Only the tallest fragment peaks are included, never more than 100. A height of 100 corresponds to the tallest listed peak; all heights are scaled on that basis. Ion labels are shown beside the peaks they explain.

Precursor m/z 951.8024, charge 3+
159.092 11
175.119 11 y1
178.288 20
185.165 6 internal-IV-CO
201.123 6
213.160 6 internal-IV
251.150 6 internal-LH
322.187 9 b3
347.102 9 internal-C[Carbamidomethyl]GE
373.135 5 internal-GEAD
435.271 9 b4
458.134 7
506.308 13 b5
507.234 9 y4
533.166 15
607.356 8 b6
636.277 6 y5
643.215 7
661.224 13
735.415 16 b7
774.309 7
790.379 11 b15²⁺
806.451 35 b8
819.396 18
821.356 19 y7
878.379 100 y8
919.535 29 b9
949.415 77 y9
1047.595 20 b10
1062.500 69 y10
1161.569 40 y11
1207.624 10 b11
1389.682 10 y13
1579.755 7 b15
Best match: ALHLATQAIQC[Carbamidomethyl]GEADIVIAGGQENMSR (prob. 99%)
Modified residues: carbamidomethylation on C11; Theoretical neutral mass: 2852.3909 Da; Bond coverage: 19 of 26; Source protein: Probable acetyl-CoA acetyltransferase (yqeF, Q46939); Species: Escherichia coli; Neutral mass: 2852.385 Da; Order not shown by the fragments: A1-H3, G12-A14, G21-Q22, N24-S26

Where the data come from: Source species: Escherichia coli. Recorded for this sample: run type: fraction series; strain: K12; material: affinity pull-down eluate from cell lysate; genotype: SPA-tagged nusG; treatment: anti-FLAG pull-down, bait NusG; extract: sulfo-SDA crosslinked tryptic peptides, peptide size exclusion fraction; fraction: SEC fraction 07. Protease for the digest: trypsin. The instrument used was Orbitrap Fusion Lumos.